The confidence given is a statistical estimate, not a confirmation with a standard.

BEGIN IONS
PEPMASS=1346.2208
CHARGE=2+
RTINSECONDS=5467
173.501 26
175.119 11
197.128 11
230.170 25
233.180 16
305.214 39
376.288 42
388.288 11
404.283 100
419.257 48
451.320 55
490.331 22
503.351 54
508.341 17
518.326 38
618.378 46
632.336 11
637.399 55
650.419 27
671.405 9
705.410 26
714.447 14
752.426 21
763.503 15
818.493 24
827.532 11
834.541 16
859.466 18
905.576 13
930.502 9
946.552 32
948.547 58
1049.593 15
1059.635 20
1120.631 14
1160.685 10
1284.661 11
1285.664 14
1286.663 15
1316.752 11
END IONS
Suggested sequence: [+304.2071]-NVPVLFNDTETNLAGMYGK[+304.2071] (confident)
Chemical formula: C108[13C]14H193N25[15N]4O36S | Intensity explained: 27% | From protein: Golgin subfamily A member 5 (Golga5, Q3ZU82) | Organism: Rattus norvegicus | Observed mass: 2690.427 Da | Order taken from the database: P3-V4, F6-L13, G15-M16
Fragment annotation: 305.21 cleaved tag; 419.26 b1; 451.32 y1; 490.33 a2; 508.34 y2; 518.33 b2; 671.41 y3; 714.45 b4; 827.53 b5; 859.47 y5; 930.50 y6

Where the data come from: Sample organism: Rattus norvegicus. Protein cleavage by trypsin. Spectra were recorded on Orbitrap Fusion using HCD fragmentation.